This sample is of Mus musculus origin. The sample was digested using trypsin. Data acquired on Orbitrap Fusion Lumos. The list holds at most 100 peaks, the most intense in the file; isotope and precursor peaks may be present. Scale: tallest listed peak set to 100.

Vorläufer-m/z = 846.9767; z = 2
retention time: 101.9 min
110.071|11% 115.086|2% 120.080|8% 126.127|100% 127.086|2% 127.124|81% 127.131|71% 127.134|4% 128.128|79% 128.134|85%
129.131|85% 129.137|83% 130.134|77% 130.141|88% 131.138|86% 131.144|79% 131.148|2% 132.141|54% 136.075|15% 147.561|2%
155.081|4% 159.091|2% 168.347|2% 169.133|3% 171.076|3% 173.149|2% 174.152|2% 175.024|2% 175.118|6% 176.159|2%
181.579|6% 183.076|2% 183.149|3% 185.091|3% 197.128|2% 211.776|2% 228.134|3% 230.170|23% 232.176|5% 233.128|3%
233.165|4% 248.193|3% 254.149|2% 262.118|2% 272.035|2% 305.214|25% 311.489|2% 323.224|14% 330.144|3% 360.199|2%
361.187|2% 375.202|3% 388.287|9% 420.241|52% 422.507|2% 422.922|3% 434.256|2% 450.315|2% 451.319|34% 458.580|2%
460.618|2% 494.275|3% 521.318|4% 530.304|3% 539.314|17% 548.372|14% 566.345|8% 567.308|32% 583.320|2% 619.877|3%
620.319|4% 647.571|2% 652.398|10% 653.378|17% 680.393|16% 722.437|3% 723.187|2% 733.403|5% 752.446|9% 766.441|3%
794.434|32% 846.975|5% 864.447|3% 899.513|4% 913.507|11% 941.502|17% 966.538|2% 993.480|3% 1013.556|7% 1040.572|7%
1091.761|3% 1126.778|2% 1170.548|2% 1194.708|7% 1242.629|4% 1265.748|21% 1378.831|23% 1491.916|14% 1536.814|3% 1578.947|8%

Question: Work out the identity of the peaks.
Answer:
* 451.319 = y(1) +K[+304.2071]
* 566.345 = y(2) +D
* 653.378 = y(3) +S
* 752.446 = y(4) +V
* 899.513 = y(5) +F
* 1013.556 = y(6) +N
* 420.241 = b(1) +[+304.2071]-D
* 567.308 = b(2) +F
* 680.393 = b(3) +I
* 794.434 = b(4) +N
* 941.502 = b(5) +F
* 1040.572 = b(6) +V
* 1242.629 = b(8) +SD
* 539.314 = a(2)
* 652.398 = a(3)
* 766.441 = a(4)
* 913.507 = a(5)
* 846.975 = p^2+
* 228.134 = internal-IN
* 262.118 = internal-NF
* 361.187 = internal-NFV
* 375.202 = internal-FIN
* 120.080 = F immonium
* 305.214 = cleaved tag
* 126.127 = reporter
* 127.124 = reporter
* 127.131 = reporter
* 127.134 = reporter
* 128.128 = reporter
* 128.134 = reporter
* 129.131 = reporter
* 129.137 = reporter
* 130.134 = reporter
* 130.141 = reporter
* 131.138 = reporter
* 131.144 = reporter
* 131.148 = reporter
* 132.141 = reporter

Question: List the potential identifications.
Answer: [+304.2071]-DFINFVSDK[+304.2071]
How sure: near certain, 99%

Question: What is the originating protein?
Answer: Thioredoxin-related transmembrane protein 1 (Tmx1, Q8VBT0), residues 122 to 130.